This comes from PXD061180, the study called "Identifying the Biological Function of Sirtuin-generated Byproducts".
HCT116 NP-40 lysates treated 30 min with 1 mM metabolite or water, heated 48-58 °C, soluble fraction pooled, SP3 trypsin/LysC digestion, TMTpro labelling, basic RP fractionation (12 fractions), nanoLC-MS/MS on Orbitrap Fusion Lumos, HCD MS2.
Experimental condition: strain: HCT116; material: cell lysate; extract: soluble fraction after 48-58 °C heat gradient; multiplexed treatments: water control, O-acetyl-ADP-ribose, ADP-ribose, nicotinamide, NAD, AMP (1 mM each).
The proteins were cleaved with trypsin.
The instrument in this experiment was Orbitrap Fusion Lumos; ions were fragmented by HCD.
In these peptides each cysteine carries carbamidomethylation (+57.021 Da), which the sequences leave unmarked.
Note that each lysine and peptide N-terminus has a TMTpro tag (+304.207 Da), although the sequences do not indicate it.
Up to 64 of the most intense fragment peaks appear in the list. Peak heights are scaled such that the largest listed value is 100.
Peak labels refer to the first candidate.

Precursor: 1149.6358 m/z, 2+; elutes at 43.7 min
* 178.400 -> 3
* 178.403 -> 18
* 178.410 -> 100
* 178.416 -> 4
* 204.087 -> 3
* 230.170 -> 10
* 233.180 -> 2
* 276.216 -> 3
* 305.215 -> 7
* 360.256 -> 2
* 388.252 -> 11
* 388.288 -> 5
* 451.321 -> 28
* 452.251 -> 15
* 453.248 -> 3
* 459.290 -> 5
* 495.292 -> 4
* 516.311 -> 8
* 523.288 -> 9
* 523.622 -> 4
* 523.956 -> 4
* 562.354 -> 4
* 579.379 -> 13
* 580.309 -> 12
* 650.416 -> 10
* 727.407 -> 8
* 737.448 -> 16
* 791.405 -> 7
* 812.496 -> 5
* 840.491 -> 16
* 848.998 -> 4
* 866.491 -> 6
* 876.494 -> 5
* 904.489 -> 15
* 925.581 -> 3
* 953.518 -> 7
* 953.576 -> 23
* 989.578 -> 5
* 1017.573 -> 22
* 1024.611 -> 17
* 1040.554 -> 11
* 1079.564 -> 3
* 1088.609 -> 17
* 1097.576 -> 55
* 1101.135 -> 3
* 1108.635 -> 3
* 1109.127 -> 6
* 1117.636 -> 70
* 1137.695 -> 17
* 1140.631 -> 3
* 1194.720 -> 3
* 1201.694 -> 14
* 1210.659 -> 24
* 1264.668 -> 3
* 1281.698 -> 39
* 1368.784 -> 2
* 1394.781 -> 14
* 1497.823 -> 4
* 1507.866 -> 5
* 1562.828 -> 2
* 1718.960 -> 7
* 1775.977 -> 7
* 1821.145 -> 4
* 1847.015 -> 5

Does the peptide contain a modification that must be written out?
Yes, as follows: oxidation on M1.

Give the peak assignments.
1117.636 is p-CH4SO²⁺, 1097.576 is y8, 1281.698 is y10, 451.321 is y1, 1210.659 is y9, 953.576 is b7-CH4SO, 1017.573 is b7, 1137.695 is b9-CH4SO, 1088.609 is b8, 1024.611 is b8-CH4SO, 840.491 is b6-CH4SO, 737.448 is y4, 452.251 is b1, 904.489 is b6, 1394.781 is y11, 1201.694 is b9, 579.379 is y2, 580.309 is b3, 1040.554 is y7, 650.416 is y3, 523.288 is b2, 516.311 is b3-CH4SO, 727.407 is b5-CH4SO, 791.405 is b5, 305.215 is intact tag, 1775.977 is y15, 1718.960 is y14, 953.518 is y6, 866.491 is y5, 459.290 is b2-CH4SO, 876.494 is a6, 1847.015 is y16, 989.578 is a7, 1507.866 is y12, 562.354 is y2-NH3, 1497.823 is b13-CH4SO, 495.292 is a2, 1194.720 is b10-CH4SO, 1079.564 is y8-H2O, 1140.631 is p-H2O²⁺, 1264.668 is y10-NH3, 1368.784 is b12-CH4SO

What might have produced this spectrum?
M[Oxidation]AGPNLIAIGSSESAQK [confident, 99%]